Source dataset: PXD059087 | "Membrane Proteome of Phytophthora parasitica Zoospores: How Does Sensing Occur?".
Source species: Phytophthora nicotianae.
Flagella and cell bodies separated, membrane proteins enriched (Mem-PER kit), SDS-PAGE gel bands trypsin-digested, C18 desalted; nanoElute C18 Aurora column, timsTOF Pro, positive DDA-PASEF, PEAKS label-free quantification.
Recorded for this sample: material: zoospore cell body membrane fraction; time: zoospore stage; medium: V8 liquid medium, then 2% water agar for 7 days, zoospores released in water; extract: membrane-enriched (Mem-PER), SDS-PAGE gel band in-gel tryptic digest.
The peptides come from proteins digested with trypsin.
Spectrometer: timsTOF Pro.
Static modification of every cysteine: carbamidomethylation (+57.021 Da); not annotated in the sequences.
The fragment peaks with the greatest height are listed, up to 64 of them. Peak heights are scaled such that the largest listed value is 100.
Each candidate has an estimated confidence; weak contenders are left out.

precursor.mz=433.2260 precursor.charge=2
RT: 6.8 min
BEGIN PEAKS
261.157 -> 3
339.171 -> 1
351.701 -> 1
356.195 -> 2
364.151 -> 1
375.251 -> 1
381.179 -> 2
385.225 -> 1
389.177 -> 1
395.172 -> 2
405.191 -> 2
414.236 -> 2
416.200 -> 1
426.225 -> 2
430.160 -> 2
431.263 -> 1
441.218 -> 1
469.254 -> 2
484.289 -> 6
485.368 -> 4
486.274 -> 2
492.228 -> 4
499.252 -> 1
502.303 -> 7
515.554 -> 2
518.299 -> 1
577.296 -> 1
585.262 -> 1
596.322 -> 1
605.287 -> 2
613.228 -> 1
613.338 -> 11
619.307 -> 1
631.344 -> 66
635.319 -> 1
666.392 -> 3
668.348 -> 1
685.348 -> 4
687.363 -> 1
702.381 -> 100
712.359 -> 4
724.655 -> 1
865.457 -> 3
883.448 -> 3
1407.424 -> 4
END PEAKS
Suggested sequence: YAEQLGGK (0.98)
Mods: none
Elemental formula: C38H60N10O13
Calculated mass: 864.4341 Da
Share of listed intensity explained: 73%
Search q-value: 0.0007
Measured neutral mass: 864.437 Da
Order not shown by the fragments: Q4-L5, G6-K8
Peak identities: 261.157: y3, 356.195: QLGG internal, 364.151: b3, 502.303: y5, 613.338: y6-H2O, 631.344: y6, 685.348: y7-NH3, 702.381: y7